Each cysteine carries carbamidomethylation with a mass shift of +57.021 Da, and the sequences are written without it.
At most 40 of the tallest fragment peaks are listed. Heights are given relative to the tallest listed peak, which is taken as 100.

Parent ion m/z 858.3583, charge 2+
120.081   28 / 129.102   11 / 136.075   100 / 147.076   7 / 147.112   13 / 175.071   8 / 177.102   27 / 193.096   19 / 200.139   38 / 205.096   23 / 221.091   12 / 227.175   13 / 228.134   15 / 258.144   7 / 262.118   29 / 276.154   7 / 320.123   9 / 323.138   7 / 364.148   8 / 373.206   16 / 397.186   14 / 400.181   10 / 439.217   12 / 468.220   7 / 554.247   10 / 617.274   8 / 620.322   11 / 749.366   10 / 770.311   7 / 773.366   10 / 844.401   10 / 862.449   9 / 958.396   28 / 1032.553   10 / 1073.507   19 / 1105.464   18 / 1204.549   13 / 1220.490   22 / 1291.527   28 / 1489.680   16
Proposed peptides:
1. GFGYADFTSSEDYEK	99%
Elemental formula: C77H102N16O29; Calculated mass: 1714.6999 Da; Precursor mass error: +1.3 ppm; From protein: Serine/arginine-rich splicing factor 2 (LOC116296548, A0A6P8I620); Measured neutral mass: 1714.702 Da; Residues whose order the peaks leave open: G1-F2, T8-S9, S10-E11
Fragment ions:
136.075  immonium Y
262.118  b3
120.081  immonium F
958.396  y8
1291.527  y11
177.102  a2
205.096  b2
1220.490  y10
193.096  internal-GY-CO
1105.464  y9
147.112  y1
221.091  internal-GY
439.217  y3
129.102  y1-H2O
554.247  y4
175.071  internal-SS
364.148  internal-DFT
770.311  y6
147.076  internal-SS-CO
258.144  y2-H2O
276.154  y2

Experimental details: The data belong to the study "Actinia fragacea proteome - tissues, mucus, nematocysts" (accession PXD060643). The analysed material came from Actinia fragacea. Recorded for this sample: material: nematocysts; extract: SDT buffer protein extract, trypsin digest. The proteins were cleaved with trypsin. Recorded on Q Exactive HF.